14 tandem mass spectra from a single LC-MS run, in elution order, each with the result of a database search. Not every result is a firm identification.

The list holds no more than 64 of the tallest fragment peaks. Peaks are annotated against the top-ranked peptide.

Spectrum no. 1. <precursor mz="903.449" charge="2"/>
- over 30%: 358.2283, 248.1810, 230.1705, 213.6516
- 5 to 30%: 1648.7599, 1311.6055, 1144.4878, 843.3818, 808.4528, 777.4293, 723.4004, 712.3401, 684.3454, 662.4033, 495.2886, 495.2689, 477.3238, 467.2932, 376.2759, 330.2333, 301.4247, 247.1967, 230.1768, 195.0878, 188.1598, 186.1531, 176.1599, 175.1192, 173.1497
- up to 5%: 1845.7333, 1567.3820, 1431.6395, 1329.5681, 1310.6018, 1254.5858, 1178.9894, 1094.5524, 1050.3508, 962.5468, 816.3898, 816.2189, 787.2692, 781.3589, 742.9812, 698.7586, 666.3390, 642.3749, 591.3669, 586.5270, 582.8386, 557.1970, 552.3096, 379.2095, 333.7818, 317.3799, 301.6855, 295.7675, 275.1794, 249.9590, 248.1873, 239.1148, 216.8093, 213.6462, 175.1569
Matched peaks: 376.28 (y1 +K(tmt)), 477.32 (y2 +T), 591.37 (y3 +N), 662.40 (y4 +A), 777.43 (y5 +D), 1310.60 (y10), 358.23 (b1 +(tmt)-Q), 495.29 (b2 +H), 552.31 (b3 +G), 712.34 (b4 +C(cam)), 843.38 (b5 +M), 330.23 (a1), 467.29 (a2), 684.35 (a4), 230.17 (cleaved tag), 1311.61 (y10 isotope)
Match: (tmt)-QHGC(cam)MANDANTK(tmt) with an M+1 precursor, likely, 70%; (tmt)-QHGC(cam)MAN(deam)DANTK(tmt), long shot, 30%
The 1 Da shift has two readings: isotope or deamidation.

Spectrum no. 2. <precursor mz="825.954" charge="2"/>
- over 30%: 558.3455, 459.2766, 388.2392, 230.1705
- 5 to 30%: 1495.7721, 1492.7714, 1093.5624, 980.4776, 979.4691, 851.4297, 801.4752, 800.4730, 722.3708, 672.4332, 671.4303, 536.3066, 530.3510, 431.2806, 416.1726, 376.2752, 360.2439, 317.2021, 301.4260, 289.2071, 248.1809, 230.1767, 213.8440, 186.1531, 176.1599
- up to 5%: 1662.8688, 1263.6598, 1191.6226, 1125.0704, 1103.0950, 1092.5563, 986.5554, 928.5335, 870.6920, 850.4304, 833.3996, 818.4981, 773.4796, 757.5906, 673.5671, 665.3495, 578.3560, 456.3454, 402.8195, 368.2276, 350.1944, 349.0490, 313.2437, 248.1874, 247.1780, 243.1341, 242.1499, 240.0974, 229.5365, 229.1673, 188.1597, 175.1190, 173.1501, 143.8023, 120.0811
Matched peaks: 376.28 (y1 +K(tmt)), 536.31 (y2 +C(cam)), 665.35 (y3 +E), 722.37 (y4 +G), 850.43 (y5 +Q), 979.47 (y6 +E), 1092.56 (y7 +I), 1191.62 (y8 +V), 317.20 (b1 +(tmt)-S), 388.24 (b2 +A), 459.28 (b3 +A), 558.35 (b4 +V), 671.43 (b5 +I), 800.47 (b6 +E), 928.53 (b7 +Q), 833.40 (y5-NH3), 289.21 (a1), 360.24 (a2), 431.28 (a3), 530.35 (a4), 242.15 (int AAV), 243.13 (int IE), 230.17 (cleaved tag), 672.43 (b5 isotope), 801.48 (b6 isotope), 851.43 (y5 isotope), 980.48 (y6 isotope), 1093.56 (y7 isotope)
Match: (tmt)-SAAVIEQGEC(cam)K(tmt) with an M+1 precursor, near certain, 99%
Share of listed intensity explained: 73%
Backbone bonds with an ion: 10 of 10
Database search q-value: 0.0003

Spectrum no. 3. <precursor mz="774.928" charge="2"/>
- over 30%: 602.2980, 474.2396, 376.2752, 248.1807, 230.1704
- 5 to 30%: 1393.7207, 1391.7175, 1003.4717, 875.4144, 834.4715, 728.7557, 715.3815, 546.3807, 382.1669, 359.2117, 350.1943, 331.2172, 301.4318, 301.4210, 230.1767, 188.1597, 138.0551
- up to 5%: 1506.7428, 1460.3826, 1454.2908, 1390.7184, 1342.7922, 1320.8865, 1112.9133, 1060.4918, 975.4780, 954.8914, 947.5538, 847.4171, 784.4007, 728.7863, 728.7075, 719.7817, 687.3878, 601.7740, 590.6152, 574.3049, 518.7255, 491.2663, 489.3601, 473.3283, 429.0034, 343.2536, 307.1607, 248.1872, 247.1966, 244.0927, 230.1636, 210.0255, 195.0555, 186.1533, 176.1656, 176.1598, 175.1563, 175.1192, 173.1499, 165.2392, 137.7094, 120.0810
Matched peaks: 376.28 (y1 +K(tmt)), 489.36 (y2 +L), 546.38 (y3 +G), 834.47 (y5 +C(cam)Q), 947.55 (y6 +I), 359.21 (b1 +(tmt)-E), 474.24 (b2 +D), 602.30 (b3 +Q), 715.38 (b4 +I), 875.41 (b5 +C(cam)), 1003.47 (b6 +Q), 1060.49 (b7 +G), 331.22 (a1), 574.30 (a3), 687.39 (a4), 847.42 (a5), 975.48 (a6), 230.17 (cleaved tag)
Match: (tmt)-EDQIC(cam)QGLK(tmt), near certain, 99%
Share of listed intensity explained: 54%
Backbone bonds with an ion: 8 of 8
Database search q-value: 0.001
Peptide ends: one end was not made by the enzyme

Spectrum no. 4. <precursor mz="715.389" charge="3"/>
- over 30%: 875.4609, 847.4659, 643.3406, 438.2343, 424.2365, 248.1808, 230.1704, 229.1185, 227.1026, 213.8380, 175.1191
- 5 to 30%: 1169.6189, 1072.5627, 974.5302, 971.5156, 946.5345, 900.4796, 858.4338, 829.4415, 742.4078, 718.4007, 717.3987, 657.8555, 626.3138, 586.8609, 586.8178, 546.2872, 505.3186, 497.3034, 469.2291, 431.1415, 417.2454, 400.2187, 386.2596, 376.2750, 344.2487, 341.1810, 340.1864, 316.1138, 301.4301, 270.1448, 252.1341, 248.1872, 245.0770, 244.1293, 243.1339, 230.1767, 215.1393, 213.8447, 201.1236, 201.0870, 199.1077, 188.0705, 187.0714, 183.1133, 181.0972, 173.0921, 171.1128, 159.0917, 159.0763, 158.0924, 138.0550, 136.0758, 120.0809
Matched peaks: 175.12 (y1 +R), 417.25 (y3 +LE), 546.29 (y4 +E), 643.34 (y5 +P), 742.41 (y6 +V), 829.44 (y7 +S), 900.48 (y8 +A), 971.52 (y9 +A), 1072.56 (y10 +T), 1169.62 (y11 +P), 875.46 (b5), 438.23 (b5++), 974.53 (b6 +V), 586.82 (b8++ +PT), 657.86 (b10++ +AA), 158.09 (y1-NH3), 400.22 (y3-NH3), 626.31 (y5-NH3), 497.30 (b2-NH3), 858.43 (b5-NH3), 847.47 (a5), 946.53 (a6), 244.13 (int TAA), 252.13 (int PTA-H2O), 270.14 (int PTA), 340.19 (int PEL), 341.18 (int PTAA), 469.23 (int PELE), 230.17 (cleaved tag)
Match: (tmt)-RQMTEVPTAASVPELER with an M+1 precursor, near certain, 99%
Share of listed intensity explained: 51%
Backbone bonds with an ion: 11 of 16
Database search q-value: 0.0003

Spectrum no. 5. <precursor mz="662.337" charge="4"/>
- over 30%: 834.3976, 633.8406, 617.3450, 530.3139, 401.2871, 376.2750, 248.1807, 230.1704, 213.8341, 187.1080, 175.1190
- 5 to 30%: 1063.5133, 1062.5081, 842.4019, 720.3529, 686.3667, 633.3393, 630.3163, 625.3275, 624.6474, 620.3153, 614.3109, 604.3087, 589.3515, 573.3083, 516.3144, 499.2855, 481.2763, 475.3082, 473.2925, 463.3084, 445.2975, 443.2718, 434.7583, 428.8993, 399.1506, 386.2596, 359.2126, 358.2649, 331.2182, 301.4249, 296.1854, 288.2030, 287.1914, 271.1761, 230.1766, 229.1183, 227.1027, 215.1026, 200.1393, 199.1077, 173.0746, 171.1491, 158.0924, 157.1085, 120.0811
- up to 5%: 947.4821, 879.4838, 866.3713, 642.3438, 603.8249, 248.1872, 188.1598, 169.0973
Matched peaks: 175.12 (y1 +R), 288.20 (y2 +I), 401.29 (y3 +I), 516.31 (y4 +D), 443.27 (y7++ +GRR), 642.34 (y11++), 287.19 (b1 +(tmt)-G), 386.26 (b2 +V), 473.29 (b3 +S), 530.31 (b4 +G), 617.35 (b5 +S), 720.35 (b6 +C), 834.40 (b7 +N), 947.48 (b8 +I), 1062.51 (b9 +D), 157.11 (y1-H2O), 158.09 (y1-NH3), 271.18 (y2-NH3), 499.29 (y4-NH3), 434.76 (y7-NH3++), 633.34 (y11-H2O++), 358.26 (a2), 445.30 (a3), 589.35 (a5), 169.10 (int VS-H2O), 187.11 (int VS), 199.11 (int PE-CO), 215.10 (int DV), 227.10 (int PE), 229.12 (int ID), 399.15 (int PEGD), 230.17 (cleaved tag), 633.84 (y11-H2O++ isotope), 1063.51 (b9 isotope)
Match: (tmt)-GVSGSCNIDVVCPEGDGRRDIIR, near certain, 99%
Share of listed intensity explained: 65%
Backbone bonds with an ion: 15 of 22

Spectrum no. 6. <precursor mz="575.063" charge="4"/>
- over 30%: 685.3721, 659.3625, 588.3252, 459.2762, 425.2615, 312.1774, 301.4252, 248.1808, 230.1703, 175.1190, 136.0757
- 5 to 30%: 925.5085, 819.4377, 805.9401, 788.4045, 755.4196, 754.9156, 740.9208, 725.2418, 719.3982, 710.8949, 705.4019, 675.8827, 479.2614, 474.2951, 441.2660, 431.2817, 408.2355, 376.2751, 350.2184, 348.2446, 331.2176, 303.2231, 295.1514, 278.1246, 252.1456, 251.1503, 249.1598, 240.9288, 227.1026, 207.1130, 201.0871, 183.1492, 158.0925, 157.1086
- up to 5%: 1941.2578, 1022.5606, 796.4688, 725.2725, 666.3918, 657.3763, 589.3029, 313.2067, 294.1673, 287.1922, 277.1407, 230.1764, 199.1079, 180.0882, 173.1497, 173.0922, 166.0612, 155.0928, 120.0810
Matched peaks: 175.12 (y1 +R), 312.18 (y2 +H), 425.26 (y3 +I), 588.33 (y4 +Y), 659.36 (y5 +A), 788.40 (y6 +E), 331.22 (b1 +(tmt)-T), 459.28 (b2 +Q), 685.37 (b4 +PE), 675.88 (b10++), 719.40 (b11++ +S), 754.92 (b12++ +A), 819.44 (b13++ +E), 157.11 (y1-H2O), 158.09 (y1-NH3), 294.17 (y2-H2O), 295.15 (y2-NH3), 408.24 (y3-NH3), 441.27 (b2-H2O), 303.22 (a1), 431.28 (a2), 657.38 (a4), 173.09 (int AE-CO), 199.11 (int PE-CO), 201.09 (int AE), 227.10 (int PE), 251.15 (int IH), 666.39 (int PIRELG), 136.08 (Imm-Y), 230.17 (cleaved tag), 755.42 (b12++ isotope)
Match: (tmt)-TQPEPIRELGSAEAYIHR with an M+1 precursor, near certain, 99%
Share of listed intensity explained: 68%
Backbone bonds with an ion: 11 of 17
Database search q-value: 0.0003

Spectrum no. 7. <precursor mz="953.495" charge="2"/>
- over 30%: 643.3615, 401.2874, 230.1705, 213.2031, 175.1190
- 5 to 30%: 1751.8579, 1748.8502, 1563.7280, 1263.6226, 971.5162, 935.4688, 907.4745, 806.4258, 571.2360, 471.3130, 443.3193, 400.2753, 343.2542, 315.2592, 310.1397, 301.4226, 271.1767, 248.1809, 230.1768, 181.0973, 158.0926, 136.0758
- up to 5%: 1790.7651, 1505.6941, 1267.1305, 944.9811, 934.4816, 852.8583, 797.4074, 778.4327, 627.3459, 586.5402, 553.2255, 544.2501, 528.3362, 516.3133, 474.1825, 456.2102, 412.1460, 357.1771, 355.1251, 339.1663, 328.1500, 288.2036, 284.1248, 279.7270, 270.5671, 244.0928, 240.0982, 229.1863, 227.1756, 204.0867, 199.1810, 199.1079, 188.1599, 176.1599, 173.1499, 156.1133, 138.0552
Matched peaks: 175.12 (y1 +R), 288.20 (y2 +L), 401.29 (y3 +I), 516.31 (y4 +D), 971.52 (y8), 1263.62 (y10 +YQ(deam)), 1563.73 (y14), 343.25 (b1 +(tmt)-I), 400.28 (b2 +G), 471.31 (b3 +A), 528.34 (b4 +G), 643.36 (b5 +D), 806.43 (b6 +Y), 935.47 (b7 +Q(deam)), 1505.69 (b12), 158.09 (y1-NH3), 271.18 (y2-NH3), 627.35 (y5-NH3), 315.26 (a1), 443.32 (a3), 778.43 (a6), 907.47 (a7), 944.98 (precursor-NH3++), 181.10 (int PT-H2O), 199.11 (int PT), 199.18 (int IL-CO), 227.18 (int IL), 244.09 (int QD), 310.14 (int Q(deam)PT-H2O), 328.15 (int Q(deam)PT), 357.18 (int QDI), 456.21 (int PTEQ), 474.18 (int TEQD), 571.24 (int PTEQD), 136.08 (Imm-Y), 230.17 (cleaved tag)
Match: (tmt)-IGAGDYQ(deam)PTEQDILR, near certain, 99%
Share of listed intensity explained: 76%
Backbone bonds with an ion: 11 of 14
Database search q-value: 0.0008

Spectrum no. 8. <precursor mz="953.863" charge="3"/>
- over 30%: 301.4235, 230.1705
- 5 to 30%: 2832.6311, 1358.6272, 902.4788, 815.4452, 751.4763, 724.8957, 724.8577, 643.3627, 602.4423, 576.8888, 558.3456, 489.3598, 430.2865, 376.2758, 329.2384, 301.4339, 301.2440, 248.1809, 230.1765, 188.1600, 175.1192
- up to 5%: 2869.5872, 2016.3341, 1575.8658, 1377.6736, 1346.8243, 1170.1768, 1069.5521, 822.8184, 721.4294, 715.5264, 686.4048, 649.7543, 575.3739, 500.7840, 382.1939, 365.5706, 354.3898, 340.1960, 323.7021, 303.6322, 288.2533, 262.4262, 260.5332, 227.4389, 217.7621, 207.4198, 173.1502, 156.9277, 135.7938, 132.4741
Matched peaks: 376.28 (y1 +K(tmt)), 489.36 (y2 +L), 602.44 (y3 +I), 715.53 (y4 +L), 329.24 (b1 +(tmt)-V), 430.29 (b2 +T), 558.35 (b3 +Q), 686.40 (b4 +Q), 815.45 (b5 +E), 902.48 (b6 +S), 1358.63 (b10), 301.24 (a1), 230.17 (cleaved tag)
Match: (tmt)-VTQQESPDEDPSK(tmt)DELILK(tmt) with an M+1 precursor, near certain, 99%
Share of listed intensity explained: 50%
Backbone bonds with an ion: 11 of 18
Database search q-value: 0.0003

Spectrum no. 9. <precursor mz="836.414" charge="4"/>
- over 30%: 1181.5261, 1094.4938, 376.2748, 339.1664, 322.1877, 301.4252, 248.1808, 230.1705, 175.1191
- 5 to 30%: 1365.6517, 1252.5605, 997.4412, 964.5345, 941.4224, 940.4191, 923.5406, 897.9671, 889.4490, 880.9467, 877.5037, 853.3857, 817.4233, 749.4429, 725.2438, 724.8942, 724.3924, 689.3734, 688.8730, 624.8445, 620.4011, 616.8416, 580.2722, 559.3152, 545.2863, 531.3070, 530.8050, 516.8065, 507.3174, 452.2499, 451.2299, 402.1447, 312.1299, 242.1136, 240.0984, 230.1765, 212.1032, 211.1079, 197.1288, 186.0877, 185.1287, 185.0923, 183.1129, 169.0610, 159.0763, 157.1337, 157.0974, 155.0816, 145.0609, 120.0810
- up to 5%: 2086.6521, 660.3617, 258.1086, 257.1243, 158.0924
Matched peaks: 175.12 (y1 +R), 322.19 (y2 +F), 451.23 (y3 +E), 580.27 (y4 +E), 853.39 (y6 +C(cam)L), 940.42 (y7 +S), 997.44 (y8 +G), 1094.49 (y9 +P), 1181.53 (y10 +S), 1252.56 (y11 +A), 1365.65 (y12 +L), 158.09 (y1-NH3), 186.09 (int GAG), 240.10 (int EGA-H2O), 242.11 (int SPG), 257.12 (int AGQ), 258.11 (int EGA), 402.14 (int PGSC(cam)), 120.08 (Imm-F), 230.17 (cleaved tag), 941.42 (y7 isotope)
Match: (tmt)-GFSFIMFTSAGSEGAGQALASPGSC(cam)LEEFR with an M+2 precursor, very likely, 85%
Share of listed intensity explained: 37%
Backbone bonds with an ion: 11 of 29
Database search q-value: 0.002

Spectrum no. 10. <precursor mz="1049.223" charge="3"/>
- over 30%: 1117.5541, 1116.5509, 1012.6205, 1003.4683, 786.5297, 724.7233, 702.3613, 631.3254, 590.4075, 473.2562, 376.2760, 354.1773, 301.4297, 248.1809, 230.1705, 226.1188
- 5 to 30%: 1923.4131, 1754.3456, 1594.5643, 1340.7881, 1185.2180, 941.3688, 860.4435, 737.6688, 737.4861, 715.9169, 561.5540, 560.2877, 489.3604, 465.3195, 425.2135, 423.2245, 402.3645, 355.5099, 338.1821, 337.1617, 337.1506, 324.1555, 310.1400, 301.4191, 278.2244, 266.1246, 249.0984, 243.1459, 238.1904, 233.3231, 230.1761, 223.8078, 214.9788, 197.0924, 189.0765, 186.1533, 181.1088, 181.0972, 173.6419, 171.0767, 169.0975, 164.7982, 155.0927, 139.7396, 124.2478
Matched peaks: 376.28 (y1 +K(tmt)), 489.36 (y2 +I), 590.41 (y3 +T), 786.53 (y5 +PV), 1012.62 (y7 +PE), 473.26 (b2 +(tmt)-QD), 560.29 (b3 +S), 631.33 (b4 +A), 702.36 (b5 +A), 1003.47 (b7 +WD), 1116.55 (b8 +L), 324.16 (int PEP), 337.16 (int QAH), 354.18 (int PQQ), 423.22 (int PEPV), 425.21 (int PQQA), 230.17 (cleaved tag), 1117.55 (b8 isotope)
Match: (tmt)-QDSAAWDLPQQAHQPTEPEPVTIK(tmt) with an M+1 precursor, very likely, 90%
Share of listed intensity explained: 54%
Backbone bonds with an ion: 11 of 23
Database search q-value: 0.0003

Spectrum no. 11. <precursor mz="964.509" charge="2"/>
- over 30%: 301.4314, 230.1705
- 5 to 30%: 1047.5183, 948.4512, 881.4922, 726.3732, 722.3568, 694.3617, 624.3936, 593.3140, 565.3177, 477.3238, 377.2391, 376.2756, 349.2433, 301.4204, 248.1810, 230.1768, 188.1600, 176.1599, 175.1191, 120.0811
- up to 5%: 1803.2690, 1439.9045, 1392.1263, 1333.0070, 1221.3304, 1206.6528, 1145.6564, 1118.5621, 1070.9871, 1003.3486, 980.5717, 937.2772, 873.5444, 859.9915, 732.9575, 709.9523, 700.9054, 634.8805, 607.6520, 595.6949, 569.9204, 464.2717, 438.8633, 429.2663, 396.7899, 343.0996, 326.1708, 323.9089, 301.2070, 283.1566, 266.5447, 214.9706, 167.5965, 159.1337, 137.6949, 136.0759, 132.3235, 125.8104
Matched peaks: 376.28 (y1 +K(tmt)), 477.32 (y2 +T), 624.39 (y3 +F), 881.49 (y6 +AAN(deam)), 980.57 (y7 +V), 1206.65 (y9 +PE), 377.24 (b1 +(tmt)-F), 464.27 (b2 +S), 593.31 (b3 +E), 722.36 (b4 +E), 948.45 (b6 +PE), 1047.52 (b7 +V), 1118.56 (b8 +A), 349.24 (a1), 565.32 (a3), 694.36 (a4), 326.17 (int PEV), 120.08 (Imm-F), 230.17 (cleaved tag)
Match: (tmt)-FSEEPEVAAN(deam)FTK(tmt), near certain, 98%
Share of listed intensity explained: 58%
Backbone bonds with an ion: 10 of 12
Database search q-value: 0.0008

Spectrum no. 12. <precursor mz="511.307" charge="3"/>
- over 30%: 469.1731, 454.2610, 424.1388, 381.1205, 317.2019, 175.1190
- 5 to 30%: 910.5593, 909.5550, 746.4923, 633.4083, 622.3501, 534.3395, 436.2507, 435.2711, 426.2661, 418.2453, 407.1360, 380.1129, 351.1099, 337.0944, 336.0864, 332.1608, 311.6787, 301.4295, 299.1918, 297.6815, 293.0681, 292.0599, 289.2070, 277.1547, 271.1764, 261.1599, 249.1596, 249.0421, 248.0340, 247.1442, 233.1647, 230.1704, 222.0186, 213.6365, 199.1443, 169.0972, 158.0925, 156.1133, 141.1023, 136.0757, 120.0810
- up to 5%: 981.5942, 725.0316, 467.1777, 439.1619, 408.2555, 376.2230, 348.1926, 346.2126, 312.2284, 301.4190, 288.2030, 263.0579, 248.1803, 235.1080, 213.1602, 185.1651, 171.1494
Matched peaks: 175.12 (y1 +R), 288.20 (y2 +L), 435.27 (y3 +F), 534.34 (y4 +V), 633.41 (y5 +V), 746.49 (y6 +L), 909.56 (y7 +Y), 317.20 (b1 +(tmt)-S), 454.26 (b2 +H), 622.35 (b4 +PA), 311.68 (b4++), 158.09 (y1-NH3), 271.18 (y2-NH3), 418.25 (y3-NH3), 436.25 (b2-H2O), 289.21 (a1), 426.27 (a2), 141.10 (int PA-CO), 169.10 (int PA), 171.15 (int VV-CO), 185.17 (int LV-CO), 199.14 (int VV), 213.16 (int LV), 233.16 (int FL-CO), 235.11 (int AY), 247.14 (int VF), 249.16 (int YL-CO), 261.16 (int FL), 277.15 (int YL), 312.23 (int LVV), 332.16 (int PAY), 346.21 (int VVF), 348.19 (int AYL), 376.22 (int YLV), 120.08 (Imm-F), 136.08 (Imm-Y), 230.17 (cleaved tag), 910.56 (y7 isotope)
Match: (tmt)-SHPAYLVVFLR with an M+1 precursor, near certain, 99%
Share of listed intensity explained: 62%
Backbone bonds with an ion: 9 of 10
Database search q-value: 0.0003

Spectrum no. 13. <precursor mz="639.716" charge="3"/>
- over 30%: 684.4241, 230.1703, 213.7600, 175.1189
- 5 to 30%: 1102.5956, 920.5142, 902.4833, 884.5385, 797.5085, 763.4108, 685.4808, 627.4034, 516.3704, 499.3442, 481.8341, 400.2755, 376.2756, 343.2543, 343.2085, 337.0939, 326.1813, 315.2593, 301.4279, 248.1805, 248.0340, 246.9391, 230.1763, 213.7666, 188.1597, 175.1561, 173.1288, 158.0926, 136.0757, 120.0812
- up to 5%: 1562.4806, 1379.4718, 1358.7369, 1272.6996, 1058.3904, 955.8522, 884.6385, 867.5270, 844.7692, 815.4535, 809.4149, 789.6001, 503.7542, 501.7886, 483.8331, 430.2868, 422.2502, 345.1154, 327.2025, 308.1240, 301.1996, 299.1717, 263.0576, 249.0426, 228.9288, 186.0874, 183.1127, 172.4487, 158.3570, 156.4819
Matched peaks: 175.12 (y1 +R), 343.21 (y3 +PA), 343.25 (b1 +(tmt)-L), 400.28 (b2 +G), 499.34 (b3 +V), 627.40 (b4 +Q), 684.42 (b5 +G), 797.51 (b6 +L), 884.54 (b7 +S), 158.09 (y1-NH3), 326.18 (y3-NH3), 815.45 (y7-NH3), 902.48 (y8-NH3), 1102.60 (y10-NH3), 1272.70 (y12-NH3), 315.26 (a1), 299.17 (int QGL), 308.12 (int SGY), 136.08 (Imm-Y), 230.17 (cleaved tag)
Match: (tmt)-LGVQGLSISGYLRPAR with an M+1 precursor, near certain, 99%
Share of listed intensity explained: 54%
Backbone bonds with an ion: 9 of 15
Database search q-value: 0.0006

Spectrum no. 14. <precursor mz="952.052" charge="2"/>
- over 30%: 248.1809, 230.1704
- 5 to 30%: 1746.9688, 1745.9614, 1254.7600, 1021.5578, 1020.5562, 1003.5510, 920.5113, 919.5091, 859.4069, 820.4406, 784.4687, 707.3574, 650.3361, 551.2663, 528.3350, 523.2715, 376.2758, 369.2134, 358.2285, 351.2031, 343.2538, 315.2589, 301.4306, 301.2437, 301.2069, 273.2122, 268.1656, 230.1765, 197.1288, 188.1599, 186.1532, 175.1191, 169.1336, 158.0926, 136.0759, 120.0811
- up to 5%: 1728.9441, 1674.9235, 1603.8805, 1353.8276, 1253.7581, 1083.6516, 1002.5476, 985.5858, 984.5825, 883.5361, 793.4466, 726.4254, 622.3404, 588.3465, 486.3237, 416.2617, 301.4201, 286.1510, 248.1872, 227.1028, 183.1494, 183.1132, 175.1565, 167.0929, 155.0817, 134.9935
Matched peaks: 175.12 (y1 +R), 416.26 (y4 +LAG), 588.35 (y6 +AT), 784.47 (y8 +PV), 883.54 (y9 +V), 984.58 (y10 +T), 1083.65 (y11 +V), 1253.76 (y13 +GL), 301.21 (b1 +(tmt)-A), 358.23 (b2 +G), 650.34 (b4 +YE), 707.36 (b5 +G), 820.44 (b6 +L), 919.51 (b7 +V), 1020.56 (b8 +T), 158.09 (y1-NH3), 286.15 (y3-NH3), 1002.55 (b8-H2O), 273.21 (a1), 622.34 (a4), 268.17 (int PVA), 369.21 (int PVAT), 136.08 (Imm-Y), 230.17 (cleaved tag), 920.51 (b7 isotope), 1021.56 (b8 isotope), 1254.76 (y13 isotope)
Match: (tmt)-AGYEGLVTVPVATLAGR, likely, 75%

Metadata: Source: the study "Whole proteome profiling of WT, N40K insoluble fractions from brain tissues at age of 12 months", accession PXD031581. Material from Mus musculus was analysed. Conditions of this sample: run type: fraction series; material: hippocampus; time: 12 months of age; extract: RIPA-insoluble fraction (8 M urea, 2% SDS); tmt mix: wild type and N40K transgenic; fraction: 33. Proteolytic enzyme: trypsin. Run on Q Exactive HF, fragmented with HCD.